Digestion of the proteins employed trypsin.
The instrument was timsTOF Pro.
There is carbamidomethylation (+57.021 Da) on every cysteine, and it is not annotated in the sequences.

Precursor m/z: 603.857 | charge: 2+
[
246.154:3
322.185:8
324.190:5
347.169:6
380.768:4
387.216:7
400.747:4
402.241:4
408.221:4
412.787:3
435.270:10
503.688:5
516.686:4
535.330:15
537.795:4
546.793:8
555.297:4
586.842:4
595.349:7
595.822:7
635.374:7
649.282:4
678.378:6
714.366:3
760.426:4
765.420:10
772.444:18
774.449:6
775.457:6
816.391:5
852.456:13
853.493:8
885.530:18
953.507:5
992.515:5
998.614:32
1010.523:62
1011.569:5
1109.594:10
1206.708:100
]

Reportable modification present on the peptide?
No, there is none to report.

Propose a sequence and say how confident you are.
HAILHLLYAR - 99%

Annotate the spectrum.
y2 246.15 | y6 772.44 | y7 885.53 | y8 998.61 | y9^2 535.33 | b3 322.19 | b4 435.27 | p-17^2 595.35 | p 1206.71

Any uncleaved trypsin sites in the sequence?
No missed sites.

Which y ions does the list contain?
y2, y6, y7, y8 and y9.